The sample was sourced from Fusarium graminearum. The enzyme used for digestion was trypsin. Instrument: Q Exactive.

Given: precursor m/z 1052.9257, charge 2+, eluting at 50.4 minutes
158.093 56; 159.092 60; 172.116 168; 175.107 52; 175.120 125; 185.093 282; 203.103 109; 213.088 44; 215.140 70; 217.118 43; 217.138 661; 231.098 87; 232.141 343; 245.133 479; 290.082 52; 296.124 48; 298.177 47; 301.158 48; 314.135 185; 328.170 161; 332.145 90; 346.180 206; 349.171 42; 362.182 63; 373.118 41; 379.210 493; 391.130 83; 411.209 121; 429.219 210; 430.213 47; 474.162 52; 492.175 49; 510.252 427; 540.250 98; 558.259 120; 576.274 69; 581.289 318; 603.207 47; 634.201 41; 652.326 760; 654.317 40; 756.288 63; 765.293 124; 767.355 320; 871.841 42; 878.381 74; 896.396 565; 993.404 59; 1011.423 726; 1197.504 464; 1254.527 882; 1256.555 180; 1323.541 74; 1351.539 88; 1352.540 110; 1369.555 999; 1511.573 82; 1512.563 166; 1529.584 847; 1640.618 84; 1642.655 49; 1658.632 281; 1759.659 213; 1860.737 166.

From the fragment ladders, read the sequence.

The precursor ion at m/z 1052.9257 carries charge 2+, so its neutral mass is 2103.837 Da.

From a start of water plus a proton (19.018), the y ions read from the C-terminal end:
y1 175.120: +156.102 = R
y2 232.141: +57.021 = G
y3 379.210: +147.069 = F
y4 510.252: +131.042 = M
y5 581.289: +71.037 = A
y6 652.326: +71.037 = A
y7 767.355: +115.029 = D
y8 896.396: +129.041 = E
y9 1011.423: +115.027 = D
y10 1197.504: +186.081 = W
y11 1254.527: +57.023 = G
y12 1369.555: +115.028 = maybe D
y13 1529.584: +160.029 = C(+57.02)
y14 1658.632: +129.048 = E
y16 1860.737: +202.105 = maybe T + T
From the last y ion to the intact peptide (MH+): 244.11 = possibly F + P, or L/I + M, or M(+15.99) + P

b ladder as read from the N-terminus, with a proton (1.007) as the base:
b2 245.133: +244.126 = possibly F + P, or L/I + M
b3 346.180: +101.047 = T
b5 576.274: +230.094 = possibly E + T, or M + V

From b 346.180, y 1658.632 and the neutral mass: 101.04 = T

The steps fix (244.126 Da)TTEC[+57.0215](115.028 Da)GWDEDAAMFGR, where a mass stands for residues that they leave open.

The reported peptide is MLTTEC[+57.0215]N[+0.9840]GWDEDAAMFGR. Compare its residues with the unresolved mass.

The gap of 244.126 is ML, calculated 244.125.
The gap of 115.028 is N[+0.9840], calculated 115.027.
Whole peptide: calculated 2103.834 Da, measured 2103.837.

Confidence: firm
Fragment matches: 158.093: y1-17, 159.092: imm W, 175.107: int TT-28, 175.120: y1, 185.093: int TT-18, 203.103: int TT, 213.088: int TE-18, 215.140: int LT, 217.138: a2, 231.098: int TE, 232.141: y2, 245.133: b2, 290.082: int EC[+57.0215], 314.135: int TTE-18, 328.170: b3-18, 332.145: int TTE, 346.180: b3, 362.182: y3-17, 373.118: int TEC[+57.0215]-18, 379.210: y3, 391.130: int TEC[+57.0215], 429.219: b4-18, 474.162: int N[+0.9840]GWD, 492.175: int TTEC[+57.0215], 510.252: y4, 558.259: b5-18, 576.274: b5, 581.289: y5, 652.326: y6, 756.288: y13-18^2, 765.293: y13^2, 767.355: y7, 878.381: y8-18, 896.396: y8, 993.404: y9-18, 1011.423: y9, 1197.504: y10, 1254.527: y11, 1351.539: y12-18, 1352.540: y12-18 isotope, 1369.555: y12, 1511.573: y13-18, 1512.563: y13-17, 1529.584: y13, 1640.618: y14-18, 1658.632: y14, 1860.737: y16